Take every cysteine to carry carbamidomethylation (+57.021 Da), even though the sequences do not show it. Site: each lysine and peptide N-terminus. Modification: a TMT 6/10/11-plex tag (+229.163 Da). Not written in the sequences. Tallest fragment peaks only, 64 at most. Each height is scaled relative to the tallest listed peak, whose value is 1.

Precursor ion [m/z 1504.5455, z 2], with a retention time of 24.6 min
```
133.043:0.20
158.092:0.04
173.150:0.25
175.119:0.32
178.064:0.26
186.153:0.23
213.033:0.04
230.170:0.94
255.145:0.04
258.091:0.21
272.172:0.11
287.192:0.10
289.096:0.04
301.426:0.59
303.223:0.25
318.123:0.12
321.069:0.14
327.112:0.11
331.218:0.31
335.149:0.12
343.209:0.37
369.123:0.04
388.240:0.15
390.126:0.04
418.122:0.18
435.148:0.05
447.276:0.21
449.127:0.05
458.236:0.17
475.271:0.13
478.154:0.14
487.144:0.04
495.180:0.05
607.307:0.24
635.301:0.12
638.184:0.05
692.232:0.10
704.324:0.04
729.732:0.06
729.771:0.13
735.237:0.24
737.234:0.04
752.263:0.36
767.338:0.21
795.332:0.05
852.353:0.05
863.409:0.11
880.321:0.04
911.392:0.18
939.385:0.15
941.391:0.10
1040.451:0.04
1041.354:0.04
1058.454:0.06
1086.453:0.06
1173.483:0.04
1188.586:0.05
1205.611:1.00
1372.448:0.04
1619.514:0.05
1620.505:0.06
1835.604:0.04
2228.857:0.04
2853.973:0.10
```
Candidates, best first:
#1 TGSCCGSFSSQSCGGGCCQPCCCR as its M+2 isotope [0.85]
#2 TGSCCGSFSSQSCGGGCCQ[Deamidated]PCCCR as its M+1 isotope [0.10]
Either deamidation, or the instrument picked a heavier isotope.
Molecular formula: C107[13C]4H177N38[15N]O43S8
Explained intensity: 51%
Cleavages seen: 14 of 23
Protein: Keratin associated protein 2-21 (Krtap2-4, Q9D3H4)
Location: 2-25
Protein's organism: Mus musculus
Precursor neutral mass: 3007.076 Da (M+2 peak)
Fragment assignments, assuming the first: {"y1": 175.119, "y2": 335.149, "y3": 495.180, "y5": 752.263, "y6": 880.321, "b1": 331.218, "b2": 388.240, "b3": 475.271, "b4": 635.301, "b5": 795.332, "b6": 852.353, "b7": 939.385, "b8": 1086.453, "b9": 1173.483, "y1-NH3": 158.092, "y2-NH3": 318.123, "y3-NH3": 478.154, "y4-NH3": 638.184, "y5-NH3": 735.237, "a1": 303.223, "a3": 447.276, "a4": 607.307, "a5": 767.338, "a7": 911.392, "a8": 1058.454, "int PCC": 418.122, "int CCQ": 449.127, "imm C(cam)": 133.043, "cleaved tag": 230.170}

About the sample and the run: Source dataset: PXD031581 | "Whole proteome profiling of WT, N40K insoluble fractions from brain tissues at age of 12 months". The origin of the sample is Mus musculus. Recorded for this sample: run type: fraction series; material: hippocampus; time: 12 months of age; extract: RIPA-insoluble fraction (8 M urea, 2% SDS); tmt mix: wild type and N40K transgenic; fraction: 30. Peptides were generated by digestion with trypsin. The fragmentation method was HCD, and the measurements were made on Q Exactive HF.